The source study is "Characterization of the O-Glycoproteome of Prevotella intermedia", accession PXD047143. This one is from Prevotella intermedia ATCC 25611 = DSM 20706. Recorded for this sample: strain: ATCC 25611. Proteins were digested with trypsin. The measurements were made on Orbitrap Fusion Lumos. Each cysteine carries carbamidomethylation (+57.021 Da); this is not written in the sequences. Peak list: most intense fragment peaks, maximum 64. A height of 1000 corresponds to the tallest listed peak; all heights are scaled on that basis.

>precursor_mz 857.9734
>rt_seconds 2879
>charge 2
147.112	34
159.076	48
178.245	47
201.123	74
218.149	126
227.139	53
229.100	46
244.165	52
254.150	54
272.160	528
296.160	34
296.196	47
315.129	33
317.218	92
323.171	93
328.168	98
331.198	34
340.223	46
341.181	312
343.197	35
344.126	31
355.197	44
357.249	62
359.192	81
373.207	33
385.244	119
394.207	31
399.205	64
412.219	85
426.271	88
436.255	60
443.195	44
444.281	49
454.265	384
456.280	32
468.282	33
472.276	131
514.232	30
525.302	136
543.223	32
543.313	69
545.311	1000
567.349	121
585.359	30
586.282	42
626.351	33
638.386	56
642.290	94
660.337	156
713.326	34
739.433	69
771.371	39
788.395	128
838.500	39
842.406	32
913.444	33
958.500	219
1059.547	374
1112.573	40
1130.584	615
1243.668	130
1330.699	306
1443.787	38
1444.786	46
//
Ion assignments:
147.112: y1 +K
218.149: y2 +A
317.218: y3 +V
545.311: y5 +PM
660.337: y6 +D
788.395: y7 +Q
958.500: y9 +VA
1059.547: y10 +T
1130.584: y11 +A
1243.668: y12 +I
1330.699: y13 +S
1443.787: y14 +I
159.076: b2 +TG
272.160: b3 +I
385.244: b4 +I
472.276: b5 +S
585.359: b6 +I
201.123: y2-NH3
771.371: y7-NH3
842.406: y8-NH3
1112.573: y11-H2O
254.150: b3-H2O
454.265: b5-H2O
567.349: b6-H2O
638.386: b7-H2O
739.433: b8-H2O
838.500: b9-H2O
244.165: a3
357.249: a4
444.281: a5
229.100: internal PM
315.129: internal AQD
328.168: internal PMV
343.197: internal ATVA
344.126: internal DPM
373.207: internal SIAT
399.205: internal PMVA
443.195: internal DPMV
1444.786: y14 isotope
Rank 1: TGIISIATVAQDPMVAK [99%]
PTMs: none | Theoretical neutral mass: 1713.9335 Da | Mass error: -0.7 ppm | Explained intensity: 77% | Bond coverage: 13 of 16 | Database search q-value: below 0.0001 | Stretches of unproven order: T1-G2, V9-A10, P13-M14